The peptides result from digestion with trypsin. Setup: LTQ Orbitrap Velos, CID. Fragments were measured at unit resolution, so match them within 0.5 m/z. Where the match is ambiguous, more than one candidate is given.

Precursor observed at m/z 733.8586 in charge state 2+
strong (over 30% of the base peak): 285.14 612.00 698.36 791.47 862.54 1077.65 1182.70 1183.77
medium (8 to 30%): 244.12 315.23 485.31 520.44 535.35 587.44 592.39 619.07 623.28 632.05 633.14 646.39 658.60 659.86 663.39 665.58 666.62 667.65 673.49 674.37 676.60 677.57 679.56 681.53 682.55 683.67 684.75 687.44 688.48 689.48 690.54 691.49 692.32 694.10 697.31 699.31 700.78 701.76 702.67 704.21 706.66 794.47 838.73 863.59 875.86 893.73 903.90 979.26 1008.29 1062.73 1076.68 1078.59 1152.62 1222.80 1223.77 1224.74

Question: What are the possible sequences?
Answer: LMC[Carbamidomethyl]SLAQQGYAPK (confidence 99%)

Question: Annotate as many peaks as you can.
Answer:
244.12	y(2)
315.23	y(3)
535.35	y(5)
587.44	b(5)-H2O
612.00	y(11)^2+
646.39	y(6)-NH3
663.39	y(6)
791.47	y(7)
862.54	y(8)
863.59	y(8) iso1
1062.73	y(10)
1152.62	b(10)
1222.80	y(11)
1223.77	b(11)
1224.74	b(11) iso1

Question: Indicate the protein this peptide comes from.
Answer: Valine amino-acid permease (BAP3, P41815), residues 400 to 412.